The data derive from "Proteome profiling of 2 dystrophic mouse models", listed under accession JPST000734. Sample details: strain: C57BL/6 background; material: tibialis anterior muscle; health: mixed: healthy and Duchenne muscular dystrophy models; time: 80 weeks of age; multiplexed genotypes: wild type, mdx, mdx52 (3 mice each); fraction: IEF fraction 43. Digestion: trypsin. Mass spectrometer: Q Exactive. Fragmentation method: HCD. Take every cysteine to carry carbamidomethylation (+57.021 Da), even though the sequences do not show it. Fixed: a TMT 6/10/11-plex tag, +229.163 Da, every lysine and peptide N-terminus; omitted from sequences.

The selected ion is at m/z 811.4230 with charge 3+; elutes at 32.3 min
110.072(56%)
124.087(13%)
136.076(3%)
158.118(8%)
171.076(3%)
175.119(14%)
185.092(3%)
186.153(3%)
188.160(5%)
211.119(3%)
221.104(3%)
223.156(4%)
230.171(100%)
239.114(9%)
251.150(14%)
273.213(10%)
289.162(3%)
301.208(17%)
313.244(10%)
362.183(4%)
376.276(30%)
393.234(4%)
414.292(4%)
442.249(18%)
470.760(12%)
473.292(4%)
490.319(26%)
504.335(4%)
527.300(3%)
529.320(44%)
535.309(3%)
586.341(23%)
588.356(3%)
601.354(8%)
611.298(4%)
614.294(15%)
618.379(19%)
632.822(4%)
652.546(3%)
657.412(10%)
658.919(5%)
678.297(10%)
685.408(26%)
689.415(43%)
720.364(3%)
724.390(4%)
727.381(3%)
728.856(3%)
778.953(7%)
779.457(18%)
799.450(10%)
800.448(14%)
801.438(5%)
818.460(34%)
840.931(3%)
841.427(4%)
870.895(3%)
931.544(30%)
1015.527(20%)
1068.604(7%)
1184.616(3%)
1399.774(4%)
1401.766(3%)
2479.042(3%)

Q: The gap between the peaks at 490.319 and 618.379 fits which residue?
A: The peaks are 128.060 apart, matching glutamine (Q) with residue mass 128.059.

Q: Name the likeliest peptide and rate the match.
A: AIDGVNTDTM(ox)THLEAQNK 99%

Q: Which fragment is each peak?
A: whole tag = 230.17, H immonium = 110.07, b3 = 529.32, y4 = 689.42, y5 = 818.46, y1 = 376.28, y6 = 931.54, b5 = 685.41, y2 = 490.32, b4 = 586.34, b8 = 1015.53, y3 = 618.38, b1 = 301.21, int(HL) = 251.15, y5-H2O = 800.45, a1 = 273.21, a5 = 657.41, b6 = 799.45, int(TH) = 239.11, y3-NH3 = 601.35, y7 = 1068.60, y5-NH3 = 801.44, b2 = 414.29, int(HL-CO) = 223.16, y2-NH3 = 473.29, int(TH-CO) = 211.12, int(TH-H2O) = 221.10

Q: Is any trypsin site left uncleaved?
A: No missed sites.

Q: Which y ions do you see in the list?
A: y1, y2, y3, y4, y5, y6 and y7.